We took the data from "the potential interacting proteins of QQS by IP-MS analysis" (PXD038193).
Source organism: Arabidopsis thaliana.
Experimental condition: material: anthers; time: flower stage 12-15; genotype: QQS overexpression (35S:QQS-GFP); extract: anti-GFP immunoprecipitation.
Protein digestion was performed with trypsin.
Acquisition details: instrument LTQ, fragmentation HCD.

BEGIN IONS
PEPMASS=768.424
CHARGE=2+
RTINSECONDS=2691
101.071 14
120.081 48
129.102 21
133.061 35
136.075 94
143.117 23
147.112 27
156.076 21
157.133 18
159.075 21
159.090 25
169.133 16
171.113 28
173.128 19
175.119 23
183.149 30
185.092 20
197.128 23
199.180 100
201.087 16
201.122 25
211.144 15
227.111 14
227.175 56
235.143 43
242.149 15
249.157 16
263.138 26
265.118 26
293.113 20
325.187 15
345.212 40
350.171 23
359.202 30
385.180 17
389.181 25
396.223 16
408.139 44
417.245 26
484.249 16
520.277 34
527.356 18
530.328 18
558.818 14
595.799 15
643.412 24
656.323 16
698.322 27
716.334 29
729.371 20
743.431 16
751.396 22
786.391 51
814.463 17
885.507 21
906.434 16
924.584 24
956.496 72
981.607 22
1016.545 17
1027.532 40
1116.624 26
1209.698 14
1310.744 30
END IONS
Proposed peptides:
1. ALGGPIAGLGPC(+57.02)LPSR [0.99]
Modifications: carbamidomethylation on C12; Bonds covered: 8 of 15; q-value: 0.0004; From protein: Protein CLMP1 (CLMP1, O48802); Species: Arabidopsis thaliana; Measured neutral mass: 1534.833 Da
Marked peaks:
175.119 → y1+
359.202 → y3+
729.371 → y6+
786.391 → y7+
956.496 → y9+
1027.532 → y10+
242.149 → b3+
396.223 → b5+
157.133 → a2+